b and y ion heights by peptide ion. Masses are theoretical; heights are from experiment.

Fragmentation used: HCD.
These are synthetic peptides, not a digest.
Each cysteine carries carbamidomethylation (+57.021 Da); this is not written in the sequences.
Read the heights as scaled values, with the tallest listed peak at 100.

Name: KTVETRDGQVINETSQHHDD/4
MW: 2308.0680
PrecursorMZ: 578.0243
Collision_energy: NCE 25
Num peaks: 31
134.045 9 y1
230.150 6 b2
249.072 8 y2
262.098 3 y4++
369.644 11 y6++
386.131 9 y3
420.168 23 y7++
458.261 6 b4
484.689 5 y8++
490.923 6 b13+++
508.262 22 b9++
523.190 14 y4
524.606 5 b14+++
541.710 19 y9++
557.796 73 b10++
598.252 6 y10++
614.338 38 b11++
617.945 34 y16+++
647.787 3 y11++
651.248 8 y5
660.960 9 y17+++
671.360 34 b12++
687.675 8 b18+++
693.982 41 y18+++
727.665 100 y19+++
735.881 38 b13++
738.280 38 y6
786.405 5 b14++
839.328 19 y7
968.370 8 y8
1082.413 20 y9

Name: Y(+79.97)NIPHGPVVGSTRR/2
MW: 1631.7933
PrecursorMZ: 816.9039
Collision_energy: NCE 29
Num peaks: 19
175.119 10 y1
358.080 3 b2
432.268 2 y3
464.770 2 y9++
471.164 3 b3
533.299 3 y10++
576.321 8 y5
581.826 100 y11++
638.368 10 y12++
675.390 4 y6
695.389 1 y13++
705.276 11 b5
762.297 6 b6
871.511 8 y8
928.532 14 y9
958.418 3 b8
1057.487 6 b9
1162.644 2 y11
1458.689 3 b13

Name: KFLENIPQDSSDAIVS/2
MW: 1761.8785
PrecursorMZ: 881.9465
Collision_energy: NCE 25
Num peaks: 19
205.118 21 y2
318.202 3 y3
389.255 4 b3
518.297 6 b4
586.801 4 b10++
632.340 4 b5
687.830 26 b12++
723.349 81 b13++
745.424 100 b6
779.891 38 b14++
829.425 18 b15++
842.477 3 b7
970.536 8 b8
1018.469 31 y10
1085.563 4 b9
1172.595 3 b10
1374.638 3 y13
1445.691 11 b13
1558.775 4 b14

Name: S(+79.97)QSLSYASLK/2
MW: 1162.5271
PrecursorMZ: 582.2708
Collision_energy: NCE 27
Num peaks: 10
147.113 22 y1
260.197 11 y2
296.064 18 b2
347.229 19 y3
383.096 12 b3
418.266 18 y4
581.329 28 y5
668.361 100 y6
781.445 68 y7
868.477 67 y8

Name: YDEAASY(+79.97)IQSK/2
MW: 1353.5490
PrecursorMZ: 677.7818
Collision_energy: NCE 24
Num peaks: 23
147.113 3 y1
234.145 10 y2
279.098 57 b2
362.203 8 y3
403.178 4 y6++
408.140 39 b3
438.697 7 y7++
474.215 2 y8++
475.287 13 y4
479.177 37 b4
538.737 13 y9++
550.214 16 b5
596.250 3 y10++
637.246 4 b6
718.317 24 y5
805.349 90 y6
876.386 100 y7
880.276 4 b7
947.423 56 y8
993.360 3 b8
1076.466 23 y9
1121.419 3 b9
1191.493 14 y10

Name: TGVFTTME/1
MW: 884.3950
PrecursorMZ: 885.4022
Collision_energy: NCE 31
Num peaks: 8
159.076 16 b2
258.145 100 b3
279.101 63 y2
380.149 16 y3
405.213 18 b4
481.196 16 y4
506.261 29 b5
607.309 15 b6

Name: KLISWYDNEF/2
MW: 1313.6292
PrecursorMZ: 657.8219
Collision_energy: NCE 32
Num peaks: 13
166.086 100 y1
242.186 11 b2
295.129 5 y2
355.270 53 b3
442.302 16 b4
524.199 2 y4
575.282 5 b9++
628.382 34 b5
687.262 3 y5
791.445 20 b6
906.472 32 b7
1020.515 31 b8
1149.557 24 b9

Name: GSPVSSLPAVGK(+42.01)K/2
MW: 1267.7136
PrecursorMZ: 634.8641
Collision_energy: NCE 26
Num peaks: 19
147.113 2 y1
242.114 8 b3
341.182 10 b4
374.240 10 y3
428.214 6 b5
473.308 3 y4
515.246 3 b6
544.345 1 y5
562.837 100 y11++
606.353 2 y12++
628.330 6 b7
641.398 68 y6
754.482 11 y7
841.514 23 y8
895.488 1 b10
928.546 63 y9
1027.615 9 y10
1122.615 1 b12
1124.667 3 y11

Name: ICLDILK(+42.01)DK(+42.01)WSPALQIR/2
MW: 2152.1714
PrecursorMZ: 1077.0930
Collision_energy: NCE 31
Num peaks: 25
175.119 13 y1
274.122 50 b2
288.203 13 y2
387.206 11 b3
416.262 25 y3
502.233 63 b4
529.346 13 y4
600.383 4 y5
615.317 32 b5
697.436 100 y6
728.401 9 b6
784.468 96 y7
898.507 5 b7
970.547 65 y8
1013.534 5 b8
1140.652 48 y9
1183.639 5 b9
1255.679 84 y10
1369.718 3 b10
1425.785 69 y11
1456.750 3 b11
1538.869 46 y12
1651.953 7 y13
1766.980 9 y14
1880.064 4 y15

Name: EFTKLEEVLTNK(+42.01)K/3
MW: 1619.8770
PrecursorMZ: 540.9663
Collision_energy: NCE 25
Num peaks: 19
147.113 1 y1
266.658 8 y4++
277.118 1 b2
317.218 5 y2
323.200 23 y5++
372.734 5 y6++
431.261 17 y3
439.219 2 b7++
488.753 3 b8++
532.309 100 y4
622.366 3 y10++
645.393 70 y5
672.890 24 y11++
744.461 9 y6
746.424 4 y12++
748.388 2 b6
873.504 3 y7
877.430 13 b7
976.499 13 b8